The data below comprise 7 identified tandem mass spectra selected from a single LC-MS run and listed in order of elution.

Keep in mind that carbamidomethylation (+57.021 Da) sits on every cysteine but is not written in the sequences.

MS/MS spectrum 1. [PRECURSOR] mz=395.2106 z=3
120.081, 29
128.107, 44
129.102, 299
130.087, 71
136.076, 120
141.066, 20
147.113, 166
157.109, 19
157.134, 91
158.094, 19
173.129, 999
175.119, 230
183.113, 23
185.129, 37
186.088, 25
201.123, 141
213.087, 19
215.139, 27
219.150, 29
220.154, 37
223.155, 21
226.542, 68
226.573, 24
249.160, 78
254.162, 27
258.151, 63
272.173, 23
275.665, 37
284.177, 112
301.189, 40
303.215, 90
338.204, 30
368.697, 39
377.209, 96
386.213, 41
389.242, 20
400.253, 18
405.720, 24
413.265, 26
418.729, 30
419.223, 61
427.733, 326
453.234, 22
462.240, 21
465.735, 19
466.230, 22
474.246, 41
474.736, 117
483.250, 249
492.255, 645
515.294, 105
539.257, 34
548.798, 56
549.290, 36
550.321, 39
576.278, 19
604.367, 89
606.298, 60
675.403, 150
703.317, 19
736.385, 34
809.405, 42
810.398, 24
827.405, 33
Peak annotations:
m/z 175.119: y1 +R
m/z 284.177: y4(2+) +HVR
m/z 377.209: y6(2+) +GE
m/z 427.733: y7(2+) +T
m/z 492.255: y8(2+) +E
m/z 548.798: y9(2+) +L
m/z 201.123: b2 +SL
m/z 157.109: y1-H2O
m/z 158.094: y1-NH3
m/z 413.265: y3-NH3
m/z 550.321: y4-NH3
m/z 275.665: y4-NH3(2+)
m/z 736.385: y6-NH3
m/z 368.697: y6-NH3(2+)
m/z 418.729: y7-H2O(2+)
m/z 419.223: y7-NH3(2+)
m/z 483.250: y8-H2O(2+)
m/z 183.113: b2-H2O
m/z 173.129: a2
Putative peptide: SLETGEHVRR (0.99)
Chemical formula: C48H82N18O17
Matched intensity: 57%
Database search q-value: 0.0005
Precursor neutral mass: 1182.610 Da

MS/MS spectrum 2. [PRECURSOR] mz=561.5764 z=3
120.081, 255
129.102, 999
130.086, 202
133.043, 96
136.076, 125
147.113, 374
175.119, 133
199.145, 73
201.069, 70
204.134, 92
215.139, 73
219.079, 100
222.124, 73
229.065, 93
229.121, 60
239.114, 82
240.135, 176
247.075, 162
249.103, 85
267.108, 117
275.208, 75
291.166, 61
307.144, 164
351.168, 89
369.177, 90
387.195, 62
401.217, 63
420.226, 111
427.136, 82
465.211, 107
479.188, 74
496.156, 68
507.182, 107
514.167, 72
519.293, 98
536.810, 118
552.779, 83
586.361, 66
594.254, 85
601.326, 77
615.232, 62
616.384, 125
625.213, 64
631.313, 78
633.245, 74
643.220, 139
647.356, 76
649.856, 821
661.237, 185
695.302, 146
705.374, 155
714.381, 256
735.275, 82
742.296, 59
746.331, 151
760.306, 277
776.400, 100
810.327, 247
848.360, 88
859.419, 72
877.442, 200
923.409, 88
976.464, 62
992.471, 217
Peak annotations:
m/z 147.113: y1 +K
m/z 204.134: y2 +G
m/z 351.168: y3 +M(ox)
m/z 465.211: y4 +N
m/z 594.254: y5 +E
m/z 695.302: y6 +T
m/z 810.327: y7 +D
m/z 923.409: y8 +I
m/z 267.108: b2 +EH
m/z 427.136: b3 +C
m/z 514.167: b4 +S
m/z 661.237: b5 +F
m/z 760.306: b6 +V
m/z 129.102: y1-H2O
m/z 130.086: y1-NH3
m/z 746.331: y7-CH4SO
m/z 496.156: b4-H2O
m/z 643.220: b5-H2O
m/z 742.296: b6-H2O
m/z 239.114: a2
m/z 633.245: a5
m/z 120.081: imm(F)
m/z 133.043: imm(C(cam))
Putative peptide: EHCSFVIDTENM(ox)GK (0.99)
Chemical formula: C69H107N19O26S2
Matched intensity: 45%
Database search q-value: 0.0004
Precursor neutral mass: 1681.707 Da

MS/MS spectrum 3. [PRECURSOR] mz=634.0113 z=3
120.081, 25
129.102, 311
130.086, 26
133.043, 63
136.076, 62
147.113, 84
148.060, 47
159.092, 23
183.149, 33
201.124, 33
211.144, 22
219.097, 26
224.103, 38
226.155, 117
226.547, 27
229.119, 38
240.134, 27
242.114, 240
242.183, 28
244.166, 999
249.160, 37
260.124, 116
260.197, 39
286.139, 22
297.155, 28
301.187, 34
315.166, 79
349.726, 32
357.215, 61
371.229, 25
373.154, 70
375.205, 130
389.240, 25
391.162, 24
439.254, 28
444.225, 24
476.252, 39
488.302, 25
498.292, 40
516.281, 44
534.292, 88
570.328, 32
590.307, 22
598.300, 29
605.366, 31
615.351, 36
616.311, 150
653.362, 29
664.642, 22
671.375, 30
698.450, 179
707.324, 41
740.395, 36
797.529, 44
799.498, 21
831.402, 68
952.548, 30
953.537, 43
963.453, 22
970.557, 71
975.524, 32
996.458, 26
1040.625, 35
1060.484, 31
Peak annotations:
m/z 147.113: y1 +K
m/z 260.197: y2 +L
m/z 389.240: y3 +E
m/z 488.302: y4 +V
m/z 698.450: y6 +PL
m/z 349.726: y6(2+)
m/z 799.498: y7 +T
m/z 970.557: y9 +GN
m/z 242.183: b2 +KI
m/z 570.328: b5 +QAE
m/z 671.375: b6 +T
m/z 831.402: b7 +C
m/z 129.102: y1-H2O
m/z 130.086: y1-NH3
m/z 371.229: y3-H2O
m/z 952.548: y9-H2O
m/z 953.537: y9-NH3
m/z 653.362: b6-H2O
m/z 133.043: imm(C(cam))
Putative peptide: KIQAETCVGNTPLVELK (0.99)
Chemical formula: C82H142N22O27S
Matched intensity: 27%
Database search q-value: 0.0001
Precursor neutral mass: 1899.012 Da

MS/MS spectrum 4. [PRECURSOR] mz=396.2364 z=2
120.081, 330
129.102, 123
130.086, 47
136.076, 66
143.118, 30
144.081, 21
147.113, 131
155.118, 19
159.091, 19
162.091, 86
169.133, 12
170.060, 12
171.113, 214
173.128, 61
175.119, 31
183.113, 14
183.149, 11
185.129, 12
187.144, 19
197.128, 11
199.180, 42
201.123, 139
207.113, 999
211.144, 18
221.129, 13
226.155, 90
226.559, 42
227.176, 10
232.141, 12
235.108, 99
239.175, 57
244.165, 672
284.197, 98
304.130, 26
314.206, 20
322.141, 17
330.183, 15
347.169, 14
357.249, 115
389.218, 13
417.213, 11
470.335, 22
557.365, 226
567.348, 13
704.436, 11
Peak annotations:
m/z 147.113: y1 +K
m/z 244.165: y2 +P
m/z 357.249: y3 +L
m/z 470.335: y4 +I
m/z 557.365: y5 +S
m/z 704.436: y6 +F
m/z 235.108: b2 +SF
m/z 322.141: b3 +S
m/z 129.102: y1-H2O
m/z 130.086: y1-NH3
m/z 226.155: y2-H2O
m/z 304.130: b3-H2O
m/z 417.213: b4-H2O
m/z 207.113: a2
m/z 173.128: internal SI-CO
m/z 183.113: internal SI-H2O
m/z 183.149: internal LP-CO
m/z 199.180: internal IL-CO
m/z 201.123: internal SI
m/z 211.144: internal LP
m/z 227.176: internal IL
m/z 314.206: internal SIL
m/z 120.081: imm(F)
Putative peptide: SFSILPK (0.99)
Chemical formula: C38H62N8O10
Matched intensity: 80%
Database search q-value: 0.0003
Precursor neutral mass: 790.458 Da

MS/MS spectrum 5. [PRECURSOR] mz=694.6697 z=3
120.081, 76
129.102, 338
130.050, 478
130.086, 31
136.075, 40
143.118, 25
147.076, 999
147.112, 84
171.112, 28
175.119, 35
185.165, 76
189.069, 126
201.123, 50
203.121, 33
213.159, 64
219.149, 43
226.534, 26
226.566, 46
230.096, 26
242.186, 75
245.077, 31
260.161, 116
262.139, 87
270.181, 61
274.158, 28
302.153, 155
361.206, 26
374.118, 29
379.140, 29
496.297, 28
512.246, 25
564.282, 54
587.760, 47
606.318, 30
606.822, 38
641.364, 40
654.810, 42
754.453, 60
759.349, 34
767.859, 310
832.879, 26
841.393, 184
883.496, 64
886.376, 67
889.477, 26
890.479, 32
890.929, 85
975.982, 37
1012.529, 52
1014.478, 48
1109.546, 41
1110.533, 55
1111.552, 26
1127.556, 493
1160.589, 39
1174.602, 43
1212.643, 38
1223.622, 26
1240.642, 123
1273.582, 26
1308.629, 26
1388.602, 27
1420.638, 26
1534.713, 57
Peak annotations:
m/z 147.112: y1 +K
m/z 262.139: y2 +D
m/z 361.206: y3 +V
m/z 654.810: y11(2+)
m/z 1534.713: y13 +PE
m/z 767.859: y13(2+)
m/z 841.393: y14(2+) +F
m/z 890.929: y15(2+) +V
m/z 975.982: y17(2+) +GI
m/z 189.069: b2 +MG
m/z 302.153: b3 +I
m/z 129.102: y1-H2O
m/z 130.086: y1-NH3
m/z 1014.478: y8-NH3
m/z 1420.638: y12-NH3
m/z 759.349: y13-NH3(2+)
m/z 832.879: y14-NH3(2+)
m/z 274.158: a3
m/z 270.181: internal GIV
m/z 120.081: imm(F)
m/z 136.075: imm(Y)
Putative peptide: MGIVFPEGGYREEQQVDK (0.99)
Chemical formula: C91H140N24O30S
Matched intensity: 34%
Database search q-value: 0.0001
Precursor neutral mass: 2080.987 Da

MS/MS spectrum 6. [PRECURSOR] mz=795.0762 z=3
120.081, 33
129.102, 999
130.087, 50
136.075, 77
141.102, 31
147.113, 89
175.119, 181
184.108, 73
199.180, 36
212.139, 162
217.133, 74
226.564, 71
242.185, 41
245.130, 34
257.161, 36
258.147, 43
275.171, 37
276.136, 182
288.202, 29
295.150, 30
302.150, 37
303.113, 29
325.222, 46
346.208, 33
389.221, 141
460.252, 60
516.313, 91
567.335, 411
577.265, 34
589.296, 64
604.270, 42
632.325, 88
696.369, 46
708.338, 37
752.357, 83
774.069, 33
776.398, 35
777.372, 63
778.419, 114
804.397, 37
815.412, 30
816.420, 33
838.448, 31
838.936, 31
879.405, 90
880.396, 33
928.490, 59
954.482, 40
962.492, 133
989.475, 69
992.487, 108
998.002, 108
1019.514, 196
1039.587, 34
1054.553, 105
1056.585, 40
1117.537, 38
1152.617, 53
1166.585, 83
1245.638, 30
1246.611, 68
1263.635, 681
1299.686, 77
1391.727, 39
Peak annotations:
m/z 147.113: y1 +K
m/z 275.171: y2 +Q
m/z 346.208: y3 +A
m/z 460.252: y4 +N
m/z 589.296: y5 +E
m/z 295.150: y5(2+)
m/z 752.357: y6 +Y
m/z 962.492: y8 +PL
m/z 1019.514: y9 +G
m/z 1166.585: y10 +F
m/z 1263.635: y11 +P
m/z 632.325: y11(2+)
m/z 1391.727: y12 +K
m/z 696.369: y12(2+)
m/z 838.448: y15(2+) +GNL
m/z 954.482: y17(2+) +TM
m/z 998.002: y18(2+) +S
m/z 1054.553: y19(2+) +L
m/z 276.136: b2 +M(ox)K
m/z 389.221: b3 +L
m/z 708.338: b6 +STM
m/z 879.405: b8 +GN
m/z 992.487: b9 +L
m/z 129.102: y1-H2O
m/z 130.087: y1-NH3
m/z 257.161: y2-H2O
m/z 258.147: y2-NH3
m/z 1246.611: y11-NH3
m/z 212.139: b2-CH4SO
m/z 325.222: b3-CH4SO
m/z 815.412: b8-CH4SO
m/z 928.490: b9-CH4SO
m/z 1056.585: b10-CH4SO
m/z 217.133: internal PF-CO
m/z 242.185: internal KL
m/z 245.130: internal PF
m/z 302.150: internal PFG
m/z 303.113: internal MGN
m/z 120.081: imm(F)
m/z 136.075: imm(Y)
Putative peptide: M(ox)KLSTMGNLKPFGPLYENAQK (0.99)
Chemical formula: C106H171N27O31S2
Matched intensity: 72%
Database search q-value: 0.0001
Precursor neutral mass: 2382.207 Da

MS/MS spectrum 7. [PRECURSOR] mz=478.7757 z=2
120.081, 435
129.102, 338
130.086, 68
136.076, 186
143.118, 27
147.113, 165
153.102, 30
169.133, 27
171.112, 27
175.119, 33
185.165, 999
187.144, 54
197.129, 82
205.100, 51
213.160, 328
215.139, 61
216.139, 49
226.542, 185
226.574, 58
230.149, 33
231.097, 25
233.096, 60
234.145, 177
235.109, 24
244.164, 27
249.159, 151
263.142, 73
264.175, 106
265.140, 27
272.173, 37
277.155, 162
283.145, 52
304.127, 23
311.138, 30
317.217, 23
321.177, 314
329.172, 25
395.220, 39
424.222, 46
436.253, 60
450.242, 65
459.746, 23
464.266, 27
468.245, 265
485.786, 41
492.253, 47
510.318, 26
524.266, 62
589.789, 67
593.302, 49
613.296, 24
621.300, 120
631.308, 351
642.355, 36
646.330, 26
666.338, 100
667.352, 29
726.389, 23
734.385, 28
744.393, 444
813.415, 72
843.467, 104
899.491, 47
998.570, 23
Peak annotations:
m/z 147.113: y1 +K
m/z 234.145: y2 +S
m/z 321.177: y3 +S
m/z 468.245: y4 +F
m/z 631.308: y5 +Y
m/z 744.393: y6 +I
m/z 843.467: y7 +V
m/z 213.160: b2 +LV
m/z 129.102: y1-H2O
m/z 130.086: y1-NH3
m/z 613.296: y5-H2O
m/z 726.389: y6-H2O
m/z 185.165: a2
m/z 235.109: internal FS
m/z 249.159: internal IY-CO
m/z 277.155: internal IY
m/z 283.145: internal YF-CO
m/z 311.138: internal YF
m/z 424.222: internal IYF
m/z 120.081: imm(F)
m/z 136.076: imm(Y)
Putative peptide: LVIYFSSK (0.99)
Chemical formula: C47H73N9O12
Matched intensity: 69%
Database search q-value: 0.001
Precursor neutral mass: 955.537 Da

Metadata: Origin (species): Fervidobacterium pennivorans DSM 9078. Sample details: strain: DSM 9078; genome: CP003260. Protease for the digest: trypsin. Source instrument: Orbitrap Exploris 480.